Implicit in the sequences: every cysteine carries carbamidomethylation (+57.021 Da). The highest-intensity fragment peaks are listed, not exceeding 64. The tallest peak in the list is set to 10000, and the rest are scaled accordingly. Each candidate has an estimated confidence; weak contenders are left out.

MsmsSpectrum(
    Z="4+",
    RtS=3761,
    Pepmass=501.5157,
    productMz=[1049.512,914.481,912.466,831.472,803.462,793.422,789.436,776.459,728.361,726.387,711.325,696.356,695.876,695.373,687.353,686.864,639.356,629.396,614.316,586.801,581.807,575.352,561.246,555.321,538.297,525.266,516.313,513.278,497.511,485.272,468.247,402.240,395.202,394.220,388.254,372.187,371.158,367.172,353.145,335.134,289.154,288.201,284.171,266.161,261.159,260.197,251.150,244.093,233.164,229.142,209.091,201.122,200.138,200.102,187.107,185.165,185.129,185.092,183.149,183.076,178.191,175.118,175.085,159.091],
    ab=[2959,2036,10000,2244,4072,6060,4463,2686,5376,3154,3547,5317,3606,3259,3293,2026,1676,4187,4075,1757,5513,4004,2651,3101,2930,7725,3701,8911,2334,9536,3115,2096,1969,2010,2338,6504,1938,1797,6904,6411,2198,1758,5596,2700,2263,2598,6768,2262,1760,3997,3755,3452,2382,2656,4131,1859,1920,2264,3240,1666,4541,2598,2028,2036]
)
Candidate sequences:
1. KQDIENILHWNVTQHK	very strong, 99%
Formula: C89H139N27O26
Theoretical neutral mass: 2002.0385 Da
Intensity explained: 49%
Backbone bonds with an ion: 11 of 15
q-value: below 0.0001
Protein match: Cytoplasmic aconitate hydratase (ACO1, P21399)
Position in protein: 57-72
Protein's organism: Homo sapiens
Marked peaks: 912.466 -> y_7 | 485.272 -> b_4 | 513.278 -> y_4 | 525.266 -> y_8^2+ | 251.150 -> internal LH | 372.187 -> b_3 | 284.171 -> y_2 | 581.807 -> y_9^2+ | 728.361 -> b_6 | 696.356 -> b_11^2+ | 614.316 -> b_5 | 695.876 -> y_11^2+ isotope | 711.325 -> b_6-NH3 | 201.122 -> internal VT | 687.353 -> b_11-H2O^2+ | 695.373 -> y_11^2+ | 726.387 -> y_6 | 468.247 -> b_4-NH3 | 266.161 -> y_2-H2O | 244.093 -> internal QD | 159.091 -> immonium W | 686.864 -> y_11-NH3^2+ | 394.220 -> y_3-H2O | 395.202 -> y_3-NH3 | 367.172 -> internal TQH

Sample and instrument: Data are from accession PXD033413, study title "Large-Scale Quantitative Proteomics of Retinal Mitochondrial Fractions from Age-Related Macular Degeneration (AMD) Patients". Sample species: Homo sapiens. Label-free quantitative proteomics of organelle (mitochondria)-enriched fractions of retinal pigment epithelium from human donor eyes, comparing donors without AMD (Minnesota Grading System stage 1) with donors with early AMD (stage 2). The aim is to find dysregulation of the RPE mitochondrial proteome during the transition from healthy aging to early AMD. The sample: material: retinal pigment epithelium, organelle-enriched fraction; clinical group: early AMD (Minnesota Grading System stage 2). Protein digestion was performed with trypsin. Tandem mass spectra were obtained on Orbitrap Fusion Lumos.